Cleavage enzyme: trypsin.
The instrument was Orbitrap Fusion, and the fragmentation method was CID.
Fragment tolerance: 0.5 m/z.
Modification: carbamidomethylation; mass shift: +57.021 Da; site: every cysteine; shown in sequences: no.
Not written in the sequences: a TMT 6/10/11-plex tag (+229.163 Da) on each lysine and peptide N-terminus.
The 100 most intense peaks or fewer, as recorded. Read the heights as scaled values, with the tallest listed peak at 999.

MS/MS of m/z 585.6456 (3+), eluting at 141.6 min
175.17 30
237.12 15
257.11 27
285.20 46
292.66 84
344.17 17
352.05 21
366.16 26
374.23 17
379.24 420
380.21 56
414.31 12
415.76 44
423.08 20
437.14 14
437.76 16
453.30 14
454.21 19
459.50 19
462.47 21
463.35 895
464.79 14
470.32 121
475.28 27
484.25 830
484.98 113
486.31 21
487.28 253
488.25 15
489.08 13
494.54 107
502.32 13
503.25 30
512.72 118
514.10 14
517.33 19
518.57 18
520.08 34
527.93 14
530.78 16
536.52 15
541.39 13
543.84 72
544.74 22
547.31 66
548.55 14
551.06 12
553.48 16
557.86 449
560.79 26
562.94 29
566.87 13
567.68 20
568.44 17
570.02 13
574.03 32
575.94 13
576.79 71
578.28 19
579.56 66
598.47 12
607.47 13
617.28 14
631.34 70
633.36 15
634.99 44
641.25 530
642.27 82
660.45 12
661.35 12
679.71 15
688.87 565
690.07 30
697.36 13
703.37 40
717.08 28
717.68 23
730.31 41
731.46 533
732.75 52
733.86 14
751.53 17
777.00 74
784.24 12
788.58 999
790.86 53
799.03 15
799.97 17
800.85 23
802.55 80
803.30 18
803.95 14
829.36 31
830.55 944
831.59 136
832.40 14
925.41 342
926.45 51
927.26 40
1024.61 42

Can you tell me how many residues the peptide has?
Peptide length = 13 residues.

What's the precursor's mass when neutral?
Neutral mass: 1753.915 Da; formula: (m/z − 1.00728) × 3.

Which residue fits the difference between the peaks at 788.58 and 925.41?
Between the peaks lies a gap of 136.83, matching histidine (H), for which the residue mass is 137.06.

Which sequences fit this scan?
1) GSLPFVHFFDGFR 99%

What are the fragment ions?
175.17 (y(1)) | 379.24 (y(3)) | 494.54 (y(4)) | 641.25 (y(5)) | 788.58 (y(6)) | 925.41 (y(7)) | 463.35 (y(7)²⁺) | 1024.61 (y(8)) | 512.72 (y(8)²⁺) | 634.99 (y(10)²⁺) | 487.28 (b(3)) | 292.66 (b(4)²⁺) | 731.46 (b(5)) | 830.55 (b(6)) | 415.76 (b(6)²⁺) | 484.25 (b(7)²⁺) | 557.86 (b(8)²⁺) | 631.34 (b(9)²⁺) | 688.87 (b(10)²⁺) | 717.68 (b(11)²⁺) | 790.86 (b(12)²⁺) | 470.32 (b(3)-NH3) | 802.55 (a(6)) | 380.21 (y(3) iso1) | 488.25 (b(3) iso1) | 642.27 (y(5) iso1) | 831.59 (b(6) iso1) | 926.45 (y(7) iso1)

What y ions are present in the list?
y1, y3, y4, y5, y6, y7, y8 and y10.

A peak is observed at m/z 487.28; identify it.
The identity of the m/z 487.28 peak is b(3): the first 3 residues (GSL), charge 1+.

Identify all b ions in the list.
b3, b4, b5, b6, b7, b8, b9, b10, b11 and b12.

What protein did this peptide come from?
pyruvate dehydrogenase (NADP(+)) (B0F472), residues 162 to 174 (shared; other genes: 1).